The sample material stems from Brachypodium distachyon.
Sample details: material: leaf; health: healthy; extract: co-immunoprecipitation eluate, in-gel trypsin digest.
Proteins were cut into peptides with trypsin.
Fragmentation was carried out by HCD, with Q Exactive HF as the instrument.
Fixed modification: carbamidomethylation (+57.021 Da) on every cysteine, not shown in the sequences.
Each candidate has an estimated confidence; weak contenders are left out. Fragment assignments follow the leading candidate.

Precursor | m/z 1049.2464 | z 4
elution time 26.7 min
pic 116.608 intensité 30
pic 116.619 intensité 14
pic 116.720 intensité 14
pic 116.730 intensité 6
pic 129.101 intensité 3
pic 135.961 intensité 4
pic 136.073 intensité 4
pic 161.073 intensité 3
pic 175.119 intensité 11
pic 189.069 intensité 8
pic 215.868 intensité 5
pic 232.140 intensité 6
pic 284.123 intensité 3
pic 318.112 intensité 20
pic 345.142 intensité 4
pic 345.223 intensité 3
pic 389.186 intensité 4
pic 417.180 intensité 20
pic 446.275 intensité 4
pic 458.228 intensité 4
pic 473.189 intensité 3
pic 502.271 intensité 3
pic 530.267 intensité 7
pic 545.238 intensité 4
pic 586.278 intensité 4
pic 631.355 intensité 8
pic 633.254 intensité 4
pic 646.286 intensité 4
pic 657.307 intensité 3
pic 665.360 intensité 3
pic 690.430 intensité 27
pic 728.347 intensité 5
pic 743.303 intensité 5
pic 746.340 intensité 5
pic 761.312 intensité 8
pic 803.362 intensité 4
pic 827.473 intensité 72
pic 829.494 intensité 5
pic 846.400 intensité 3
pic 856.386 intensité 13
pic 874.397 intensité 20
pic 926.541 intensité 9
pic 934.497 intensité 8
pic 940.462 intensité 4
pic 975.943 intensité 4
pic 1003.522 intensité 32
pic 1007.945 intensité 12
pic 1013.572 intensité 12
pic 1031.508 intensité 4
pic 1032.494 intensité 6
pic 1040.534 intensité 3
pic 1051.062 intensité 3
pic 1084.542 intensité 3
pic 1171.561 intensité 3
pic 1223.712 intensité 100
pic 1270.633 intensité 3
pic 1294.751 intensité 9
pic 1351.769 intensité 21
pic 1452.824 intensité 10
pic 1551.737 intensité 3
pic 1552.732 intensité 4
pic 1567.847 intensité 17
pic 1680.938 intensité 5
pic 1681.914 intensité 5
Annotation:
- 940.462: y10
- 1007.945: y19^2
- 458.228: b4
- 129.101: y1-H2O
- 975.943: y19-CH4SO^2
- 846.400: b7-NH3
- 136.073: imm Y
Likeliest peptide: ISQEEYLNAPGETFSVTLTVPGTYGFYCEPHAGAGM[Oxidation]VGK
Match probability: 60%
Not ruled out: something unlisted (prob. 40%)
Observed mass: 4192.956 Da
Another precursor seems to contribute: GMEVIDTGAPLSVPVGGATLGR (2+), giving y1 175.119, b2 189.069, y2 232.140, b3 318.112, y3 345.223, b4 417.180, y4 446.275, b5 530.267, y7 631.355, b7 746.340, b8 803.362, y9 827.473, b9 874.397, y10 926.541, y11 1013.572, b11 1084.542, b12 1171.561, y13 1223.712, b13 1270.633, y14 1294.751, y15 1351.769, y16 1452.824, y17 1567.847, y18 1680.938